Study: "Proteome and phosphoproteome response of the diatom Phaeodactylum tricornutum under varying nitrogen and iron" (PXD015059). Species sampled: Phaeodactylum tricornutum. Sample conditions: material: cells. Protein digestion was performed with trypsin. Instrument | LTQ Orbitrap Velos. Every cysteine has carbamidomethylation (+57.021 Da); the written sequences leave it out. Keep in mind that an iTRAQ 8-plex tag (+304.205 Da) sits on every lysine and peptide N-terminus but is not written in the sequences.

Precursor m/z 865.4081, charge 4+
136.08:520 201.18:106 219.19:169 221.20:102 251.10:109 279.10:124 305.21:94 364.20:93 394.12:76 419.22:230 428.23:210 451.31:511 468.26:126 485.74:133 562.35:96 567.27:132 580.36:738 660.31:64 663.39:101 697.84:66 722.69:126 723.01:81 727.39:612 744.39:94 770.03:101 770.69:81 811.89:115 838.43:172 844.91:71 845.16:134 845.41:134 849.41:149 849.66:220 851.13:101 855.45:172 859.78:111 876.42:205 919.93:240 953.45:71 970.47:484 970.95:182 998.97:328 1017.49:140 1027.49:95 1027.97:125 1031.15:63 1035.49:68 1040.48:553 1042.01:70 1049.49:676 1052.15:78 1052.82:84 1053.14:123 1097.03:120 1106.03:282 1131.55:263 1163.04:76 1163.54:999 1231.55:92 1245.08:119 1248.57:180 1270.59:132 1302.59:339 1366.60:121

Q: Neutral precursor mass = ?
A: 3457.603 Da, found by subtracting 1.00728 from the m/z and multiplying the difference by 4.

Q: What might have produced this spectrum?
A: {"YFESM[Oxidation]PYRLDESTGTIDYDQM[Oxidation]EK": 0.99}

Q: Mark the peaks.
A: 1163.54 = b17++, 580.36 = y2, 1049.49 = b15++, 727.39 = y3, 1040.48 = b15-H2O++, 136.08 = immonium Y, 451.31 = y1, 970.47 = y5, 1302.59 = b19++, 998.97 = b14++, 1106.03 = b16++, 919.93 = b12++, 419.22 = y4-H2O++, 849.66 = precursor-CH4SO++++ 13C, 428.23 = y4++, 876.42 = b11++, 1248.57 = y7, 855.45 = y4, 838.43 = y4-NH3, 849.41 = precursor-CH4SO++++, 845.41 = y12-H2O++, 485.74 = y5++, 567.27 = y6++, 279.10 = int(DY), 1366.60 = b20++, 1097.03 = b16-H2O++, 1245.08 = b18++, 811.89 = b10++, 251.10 = int(DY-CO), 562.35 = y2-H2O, 744.39 = b3, 305.21 = whole tag, 364.20 = y3++, 1231.55 = y7-NH3, 394.12 = int(DYD), 953.45 = y5-NH3, 697.84 = b8++

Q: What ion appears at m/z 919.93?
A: The ion b12++ accounts for m/z 919.93: the first 12 residues (YFESMPYRLDES), charge 2+.

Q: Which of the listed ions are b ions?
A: b3, b8, b10, b11, b12, b14, b15, b16, b17, b18, b19 and b20.

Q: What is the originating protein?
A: Serine hydroxymethyltransferase (PTTT1_LOCUS3759, A0A8J9SY72), residues 40 to 62.

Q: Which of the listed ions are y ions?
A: y1, y2, y3, y4, y5, y6 and y7.